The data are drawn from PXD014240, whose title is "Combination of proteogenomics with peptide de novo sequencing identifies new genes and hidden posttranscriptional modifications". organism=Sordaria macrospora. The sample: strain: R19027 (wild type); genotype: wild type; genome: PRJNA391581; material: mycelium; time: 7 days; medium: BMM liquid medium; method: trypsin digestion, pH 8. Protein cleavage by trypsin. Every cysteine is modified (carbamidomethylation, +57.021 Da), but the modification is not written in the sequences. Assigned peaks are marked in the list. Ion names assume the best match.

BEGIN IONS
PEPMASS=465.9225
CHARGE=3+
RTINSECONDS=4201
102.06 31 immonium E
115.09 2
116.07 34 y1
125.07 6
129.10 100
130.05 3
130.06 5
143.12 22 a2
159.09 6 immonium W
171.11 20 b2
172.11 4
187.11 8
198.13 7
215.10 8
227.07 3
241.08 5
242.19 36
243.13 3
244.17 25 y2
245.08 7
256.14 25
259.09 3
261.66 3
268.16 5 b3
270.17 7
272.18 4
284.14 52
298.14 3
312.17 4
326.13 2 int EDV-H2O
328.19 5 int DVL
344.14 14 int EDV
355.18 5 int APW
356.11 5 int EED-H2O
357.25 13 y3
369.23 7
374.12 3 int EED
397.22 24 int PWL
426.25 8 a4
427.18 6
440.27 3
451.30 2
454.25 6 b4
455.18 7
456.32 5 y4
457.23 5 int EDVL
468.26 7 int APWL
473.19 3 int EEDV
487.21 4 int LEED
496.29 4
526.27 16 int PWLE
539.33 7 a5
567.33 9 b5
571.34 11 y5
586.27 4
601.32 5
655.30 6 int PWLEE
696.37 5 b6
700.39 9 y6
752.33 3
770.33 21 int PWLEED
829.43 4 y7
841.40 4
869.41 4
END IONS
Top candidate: VAPWLEEDVLKP, 99%
Modifications: none
Monoisotopic mass: 1394.7446 Da
Explained intensity: 49%
Backbone bonds with an ion: 10 of 11
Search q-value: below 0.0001
Taxon: Sordaria macrospora
Precursor neutral mass: 1394.746 Da
Residues whose order the peaks leave open: V1-A2